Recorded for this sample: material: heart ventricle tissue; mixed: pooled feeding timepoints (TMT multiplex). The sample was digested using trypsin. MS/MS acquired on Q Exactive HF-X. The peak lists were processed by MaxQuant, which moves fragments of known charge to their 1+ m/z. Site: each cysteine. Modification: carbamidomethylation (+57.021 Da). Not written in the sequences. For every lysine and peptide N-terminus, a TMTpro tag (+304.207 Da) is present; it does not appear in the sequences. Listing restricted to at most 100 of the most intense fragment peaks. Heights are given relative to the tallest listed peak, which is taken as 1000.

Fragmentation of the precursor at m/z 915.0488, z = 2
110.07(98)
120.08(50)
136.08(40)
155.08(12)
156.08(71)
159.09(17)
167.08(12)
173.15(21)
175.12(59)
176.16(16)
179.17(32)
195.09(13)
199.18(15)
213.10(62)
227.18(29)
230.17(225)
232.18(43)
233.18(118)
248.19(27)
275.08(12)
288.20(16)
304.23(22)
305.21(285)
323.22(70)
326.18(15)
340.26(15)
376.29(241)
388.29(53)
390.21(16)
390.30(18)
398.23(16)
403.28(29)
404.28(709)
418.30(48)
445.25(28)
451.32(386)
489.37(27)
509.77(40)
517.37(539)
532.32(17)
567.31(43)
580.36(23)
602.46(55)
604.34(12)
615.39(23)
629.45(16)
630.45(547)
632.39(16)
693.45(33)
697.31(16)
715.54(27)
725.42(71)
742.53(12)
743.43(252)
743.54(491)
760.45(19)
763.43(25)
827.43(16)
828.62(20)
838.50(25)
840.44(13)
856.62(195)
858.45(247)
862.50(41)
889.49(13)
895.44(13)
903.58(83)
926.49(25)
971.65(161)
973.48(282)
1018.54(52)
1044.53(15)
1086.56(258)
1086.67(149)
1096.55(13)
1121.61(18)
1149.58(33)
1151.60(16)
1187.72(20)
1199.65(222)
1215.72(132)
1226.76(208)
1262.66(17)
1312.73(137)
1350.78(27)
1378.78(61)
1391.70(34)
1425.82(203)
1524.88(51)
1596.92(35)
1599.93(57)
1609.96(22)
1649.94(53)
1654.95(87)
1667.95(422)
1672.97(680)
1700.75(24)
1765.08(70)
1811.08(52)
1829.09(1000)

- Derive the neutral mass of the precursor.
  1828.083 Da. Working: subtract the proton mass 1.00728 from the m/z, then multiply by 2.

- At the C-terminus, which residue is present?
  Lysine, K.

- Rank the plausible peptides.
  VLLLIDDEYK
Posterior probability: 0.99

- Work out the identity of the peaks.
  1829.09 p; 404.28 b1; 630.45 b3; 517.37 b2; 743.54 b4; 451.32 y1; 305.21 tag ion; 973.48 y5; 1086.56 y6; 743.43 y3; 858.45 y4; 376.29 a1; 1199.65 y7; 1425.82 y9; 856.62 b5; 971.65 b6; 1086.67 b7; 1312.73 y8; 1215.72 b8; 725.42 y3-H2O; 1378.78 b9; 602.46 a3; 136.08 imm Y; 227.18 internal-LL; 715.54 a4; 489.37 a2; 1350.78 a9; 828.62 a5; 1187.72 a8; 199.18 internal-LL-CO; 340.26 internal-LLL; 840.44 y4-H2O

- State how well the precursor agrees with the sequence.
  The error is -0.7 ppm, given a calculated m/z of 915.0494.

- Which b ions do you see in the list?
  b1, b2, b3, b4, b5, b6, b7, b8 and b9.

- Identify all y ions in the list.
  y1, y3, y4, y5, y6, y7, y8 and y9.